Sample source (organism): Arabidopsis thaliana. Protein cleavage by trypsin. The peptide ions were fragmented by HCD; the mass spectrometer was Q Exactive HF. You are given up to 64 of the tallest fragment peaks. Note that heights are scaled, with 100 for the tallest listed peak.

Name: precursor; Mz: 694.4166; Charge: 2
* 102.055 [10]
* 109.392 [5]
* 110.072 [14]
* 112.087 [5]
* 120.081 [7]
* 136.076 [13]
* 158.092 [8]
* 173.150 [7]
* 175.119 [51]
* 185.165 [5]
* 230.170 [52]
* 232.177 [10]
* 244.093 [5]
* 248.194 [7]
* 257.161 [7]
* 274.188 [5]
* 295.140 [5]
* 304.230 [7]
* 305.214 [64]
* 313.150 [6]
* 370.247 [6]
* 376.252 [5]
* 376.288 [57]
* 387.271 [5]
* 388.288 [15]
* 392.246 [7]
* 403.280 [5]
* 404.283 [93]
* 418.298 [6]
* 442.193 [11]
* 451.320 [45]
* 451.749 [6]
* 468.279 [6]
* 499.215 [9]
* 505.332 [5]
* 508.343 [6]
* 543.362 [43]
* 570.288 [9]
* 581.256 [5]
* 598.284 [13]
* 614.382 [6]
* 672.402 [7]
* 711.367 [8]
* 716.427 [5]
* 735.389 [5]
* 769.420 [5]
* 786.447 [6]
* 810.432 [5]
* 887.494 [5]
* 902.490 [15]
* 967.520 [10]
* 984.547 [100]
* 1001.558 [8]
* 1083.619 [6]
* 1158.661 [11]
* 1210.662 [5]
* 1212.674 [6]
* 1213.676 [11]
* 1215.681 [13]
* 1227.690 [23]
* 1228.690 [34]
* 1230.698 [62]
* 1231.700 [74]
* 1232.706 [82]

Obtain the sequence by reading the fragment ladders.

In neutral form, the 2+ precursor at m/z 694.4166 has a mass of 1386.819 Da.

y series, C-terminal residue first, counted from water plus a proton (19.018):
y1 175.119: +156.101 = R
y2 274.188: +99.069 = V
y3 387.271: +113.083 = L/I
y? 543.362: +156.091 = a gap consistent with R, or G + V
y? 672.402: +129.040 = E
y? 786.447: +114.045 = N
y? 887.494: +101.047 = T
y? 984.547: +97.053 = P
Delta mass, final y ion to intact peptide (MH+): 403.28 = V with the terminal +304.21

b ions in order from the N-terminus, measured from a proton (1.007):
b1 404.283: +403.276 = V with the terminal +304.21
b? 716.427: +312.144 = a stretch of undetermined residues
b? 902.490: +186.063 = a gap consistent with W, or A + D, or E + G
b? 1001.558: +99.068 = V
Difference between MH+ less water and the last b ion: 368.26 = a stretch of undetermined residues

b 902.490 plus y 543.362 differs from the neutral mass plus two protons by 57.02 = G

The matched peptide is (+304.21)-VPTNEGVLVR, calculated mass 1386.816 Da. The mass differences alone cannot distinguish L from I.

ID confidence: 0.99
Marked peaks: 984.547 (y(9)) | 404.283 (b(1)) | 305.214 (tag ion) | 376.288 (a(1)) | 175.119 (y(1)) | 543.362 (y(5)) | 902.490 (b(6)) | 598.284 (PTNEGV internal) | 442.193 (PTNE internal) | 967.520 (y(9)-NH3) | 102.055 (E immonium) | 499.215 (PTNEG internal) | 1001.558 (b(7)) | 158.092 (y(1)-NH3) | 257.161 (y(2)-NH3) | 672.402 (y(6)) | 786.447 (y(7)) | 313.150 (PTN internal) | 370.247 (y(3)-NH3) | 716.427 (b(4)) | 112.087 (R-NH3 immonium) | 887.494 (y(8)) | 274.188 (y(2)) | 387.271 (y(3)) | 295.140 (PTN-H2O internal) | 769.420 (y(7)-NH3)